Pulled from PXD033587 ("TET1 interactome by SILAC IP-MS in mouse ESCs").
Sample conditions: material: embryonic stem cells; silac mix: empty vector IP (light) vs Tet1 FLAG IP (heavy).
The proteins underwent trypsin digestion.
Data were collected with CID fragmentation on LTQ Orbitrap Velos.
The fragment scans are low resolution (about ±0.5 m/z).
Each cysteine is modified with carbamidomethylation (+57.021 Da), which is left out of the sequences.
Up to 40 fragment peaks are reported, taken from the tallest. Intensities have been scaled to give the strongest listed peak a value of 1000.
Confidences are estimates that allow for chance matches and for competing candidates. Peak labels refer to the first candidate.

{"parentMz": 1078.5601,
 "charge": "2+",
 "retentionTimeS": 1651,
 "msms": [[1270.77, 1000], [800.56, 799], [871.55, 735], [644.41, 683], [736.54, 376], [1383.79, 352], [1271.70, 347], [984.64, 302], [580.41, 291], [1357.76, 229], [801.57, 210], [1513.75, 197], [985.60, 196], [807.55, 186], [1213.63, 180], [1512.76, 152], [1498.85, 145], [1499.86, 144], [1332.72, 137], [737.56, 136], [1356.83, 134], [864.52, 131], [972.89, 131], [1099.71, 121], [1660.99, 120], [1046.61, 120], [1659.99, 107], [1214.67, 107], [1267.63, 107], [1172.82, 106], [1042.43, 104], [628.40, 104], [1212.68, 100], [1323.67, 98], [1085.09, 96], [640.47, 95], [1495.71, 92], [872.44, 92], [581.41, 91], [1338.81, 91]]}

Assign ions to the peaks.
y5 at 644.41 | y7 +GV at 800.56 | y8 +A at 871.55 | y9 +L at 984.64 | y10 +D at 1099.71 | y11 +N at 1213.63 | y12 +G at 1270.77 | y13 +L at 1383.79 | y14 +D at 1498.85 | y16(2+) +TQ at 864.52 | y18(2+) +ES at 972.89 | b13 at 1356.83 | b15 +GV at 1512.76 | b16 +M[+15.9949] at 1659.99 | b6-H2O at 640.47 | b12-H2O at 1267.63 | b13-H2O at 1338.81 | b15-NH3 at 1495.71 | y7 isotope at 801.57 | y8 isotope at 872.44 | y9 isotope at 985.60 | y11 isotope at 1214.67 | y12 isotope at 1271.70 | y14 isotope at 1499.86 | b16 isotope at 1660.99

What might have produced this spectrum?
VIESTQDLGNDLAGVM[+15.9949]ALQR[+10.0083]
How sure: 0.99
Also possible: none in contention

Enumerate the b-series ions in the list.
b13, b15 and b16.

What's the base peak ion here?
That peak, m/z 1270.77, is y12: the last 12 residues (GNDLAGVMALQR), charge 1+.

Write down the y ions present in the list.
y5, y7, y8, y9, y10, y11, y12, y13, y14, y16 and y18.

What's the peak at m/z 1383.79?
m/z 1383.79: y13, the last 13 residues (LGNDLAGVMALQR), charge 1+.